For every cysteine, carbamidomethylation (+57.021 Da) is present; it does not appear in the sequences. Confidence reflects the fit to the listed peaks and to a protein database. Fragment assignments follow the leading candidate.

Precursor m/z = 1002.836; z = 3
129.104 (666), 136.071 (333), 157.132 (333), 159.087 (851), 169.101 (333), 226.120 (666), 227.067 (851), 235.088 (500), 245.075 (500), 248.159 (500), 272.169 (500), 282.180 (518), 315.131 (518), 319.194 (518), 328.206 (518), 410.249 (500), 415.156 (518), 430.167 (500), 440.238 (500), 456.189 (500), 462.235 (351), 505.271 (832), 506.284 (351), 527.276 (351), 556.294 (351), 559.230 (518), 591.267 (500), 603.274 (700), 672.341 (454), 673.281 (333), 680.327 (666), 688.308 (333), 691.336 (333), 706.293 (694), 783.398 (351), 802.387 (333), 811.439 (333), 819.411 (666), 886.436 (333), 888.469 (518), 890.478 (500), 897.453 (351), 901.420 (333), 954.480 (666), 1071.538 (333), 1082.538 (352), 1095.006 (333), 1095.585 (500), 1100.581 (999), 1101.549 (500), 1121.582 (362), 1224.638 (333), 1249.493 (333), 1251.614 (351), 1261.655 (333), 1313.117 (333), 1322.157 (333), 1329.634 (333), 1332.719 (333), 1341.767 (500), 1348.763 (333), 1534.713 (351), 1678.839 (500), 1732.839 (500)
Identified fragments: 227.07 = b2-H2O+, 245.08 = b2+, 248.16 = y2+, 282.18 = int. PLA, 319.19 = y3+, 462.24 = int. ADKF, 505.27 = y4+, 559.23 = b5+, 603.27 = y5-NH3+, 691.34 = y6+, 706.29 = b6+, 802.39 = y7-NH3+, 819.41 = y7+, 897.45 = y16-NH3++, 954.48 = y17-H2O++, 1082.54 = y10-H2O+, 1100.58 = y10+, 1224.64 = y21++, 1251.61 = b22++, 1678.84 = b14+
Candidate: [Acetyl]-SDADKFLYVDRNLVNNPLAQADWATK
Estimated probability: 90%
PTMs: acetylation on the N-terminus
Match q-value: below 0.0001
Precursor neutral mass: 3005.486 Da
Order not fixed by the main ion series: S1-D2, A3-K5, L7-V14, P17-A19, A21-D22, T25-K26

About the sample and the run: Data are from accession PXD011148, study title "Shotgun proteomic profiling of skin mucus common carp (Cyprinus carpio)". Derived from Cyprinus carpio. Mucus solubilized in urea/thiourea/CHAPS lysis buffer, sonicated; 1D SDS-PAGE, silver staining, in-gel trypsin digestion; nano-LC on a 25 cm PepMap C18 column, TripleTOF 5600+ with IDA library runs and SWATH quantification. Enzyme used for proteolysis: trypsin. MS used: TripleTOF 5600.